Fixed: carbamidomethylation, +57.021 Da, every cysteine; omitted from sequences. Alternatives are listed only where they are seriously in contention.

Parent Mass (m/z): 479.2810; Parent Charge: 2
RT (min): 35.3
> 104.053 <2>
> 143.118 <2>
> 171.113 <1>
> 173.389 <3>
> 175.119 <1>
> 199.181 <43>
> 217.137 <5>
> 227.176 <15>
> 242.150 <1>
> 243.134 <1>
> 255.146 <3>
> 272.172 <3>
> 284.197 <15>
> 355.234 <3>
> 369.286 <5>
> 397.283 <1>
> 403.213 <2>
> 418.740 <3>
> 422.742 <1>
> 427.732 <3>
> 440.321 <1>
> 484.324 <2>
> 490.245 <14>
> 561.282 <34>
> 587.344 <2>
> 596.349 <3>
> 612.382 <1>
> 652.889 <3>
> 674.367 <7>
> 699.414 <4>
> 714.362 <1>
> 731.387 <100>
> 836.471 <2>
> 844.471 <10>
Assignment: LLGLASMPR (0.99)
Monoisotopic mass: 956.5477 Da
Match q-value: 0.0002
From protein: Iron-sulfur cluster carrier protein (minD, A0A0D8FSW5)
Location: 161-169
Species: Ferrimicrobium acidiphilum
Observed mass: 956.547 Da
Stretches of unproven order: none
Ions assigned:
  104.053 Imm-M
  143.118 int LG-CO
  171.113 int LG
  175.119 y1
  199.181 a2
  227.176 b2
  242.150 int GLA
  255.146 y2-NH3
  272.172 y2
  284.197 b3
  355.234 int LGLA
  369.286 a4
  397.283 b4
  403.213 y3
  422.742 y8 2+
  490.245 y4
  561.282 y5
  674.367 y6
  714.362 y7-NH3
  731.387 y7
  844.471 y8

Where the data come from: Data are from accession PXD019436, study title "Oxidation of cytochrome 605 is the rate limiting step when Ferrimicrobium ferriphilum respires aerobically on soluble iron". Sample organism: Ferrimicrobium acidiphilum DSM 19497. The sample: run type: fraction series; strain: DSM 19497; material: cells; fraction: basic reverse phase fraction 03. Peptides were produced with trypsin as the protease. The peptide ions were fragmented by HCD; the mass spectrometer was Orbitrap Fusion.